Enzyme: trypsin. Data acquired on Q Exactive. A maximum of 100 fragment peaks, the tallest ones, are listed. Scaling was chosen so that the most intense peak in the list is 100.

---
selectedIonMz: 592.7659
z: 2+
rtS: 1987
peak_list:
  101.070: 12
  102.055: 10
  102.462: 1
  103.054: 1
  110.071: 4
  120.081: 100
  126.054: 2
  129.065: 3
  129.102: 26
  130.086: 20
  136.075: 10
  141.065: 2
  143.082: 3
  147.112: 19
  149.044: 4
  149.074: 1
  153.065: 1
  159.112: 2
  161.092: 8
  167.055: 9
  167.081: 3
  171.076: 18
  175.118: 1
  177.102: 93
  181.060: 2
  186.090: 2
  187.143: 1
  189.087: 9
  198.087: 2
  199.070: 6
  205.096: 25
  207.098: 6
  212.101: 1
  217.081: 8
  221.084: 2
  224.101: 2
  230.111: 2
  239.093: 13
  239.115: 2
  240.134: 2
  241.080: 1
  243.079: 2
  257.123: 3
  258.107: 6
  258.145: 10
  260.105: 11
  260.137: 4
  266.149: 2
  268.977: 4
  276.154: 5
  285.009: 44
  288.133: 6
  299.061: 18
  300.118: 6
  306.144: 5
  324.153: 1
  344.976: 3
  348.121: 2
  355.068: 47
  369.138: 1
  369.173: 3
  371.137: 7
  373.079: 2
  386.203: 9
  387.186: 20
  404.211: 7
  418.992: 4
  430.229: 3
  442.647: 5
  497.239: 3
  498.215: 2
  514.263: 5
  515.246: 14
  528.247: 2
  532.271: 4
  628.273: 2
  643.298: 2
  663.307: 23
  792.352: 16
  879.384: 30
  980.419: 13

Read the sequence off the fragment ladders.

The neutral mass calculated from the precursor m/z 592.7659 and charge 2+ is 1183.517 Da.

y ladder, starting at 19.018 for water plus a proton, read from the C-terminus:
y1 147.112: +128.094 = K
y2 276.154: +129.042 = E
y3 404.211: +128.057 = Q
y4 532.271: +128.060 = Q
y5 663.307: +131.036 = M
y6 792.352: +129.045 = E
y7 879.384: +87.032 = S
Remaining mass between the last y ion and MH+: 305.14 = an unresolved gap

The b-ion series, read from the N-terminus, with a start of 1.007 (one proton):
b2 205.096: +204.089 = possibly F + G (order not shown)
b3 306.144: +101.048 = T

That gives {204.089}TSEMQQEK; these steps do not settle the rest.

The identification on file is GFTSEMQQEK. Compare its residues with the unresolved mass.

- GF: calculated 204.090, observed 204.089
The peptide's calculated mass is 1183.518 Da.

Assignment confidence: firm, 99%
Interpreted peaks:
120.08 → imm. F
177.10 → a2
879.38 → y7
129.10 → y1-H2O
205.10 → b2
663.31 → y5
387.19 → y3-NH3
130.09 → y1-NH3
147.11 → y1
171.08 → internal TS-H2O
792.35 → y6
515.25 → y4-NH3
101.07 → imm. Q
260.11 → internal MQ
258.15 → y2-H2O
102.06 → imm. E
189.09 → internal TS
386.20 → y3-H2O
161.09 → internal TS-CO
217.08 → internal SE
404.21 → y3
288.13 → b3-H2O
199.07 → internal SE-H2O
258.11 → internal QE
276.15 → y2
514.26 → y4-H2O
306.14 → b3
532.27 → y4
257.12 → internal QQ
348.12 → internal SEM
230.11 → internal QE-CO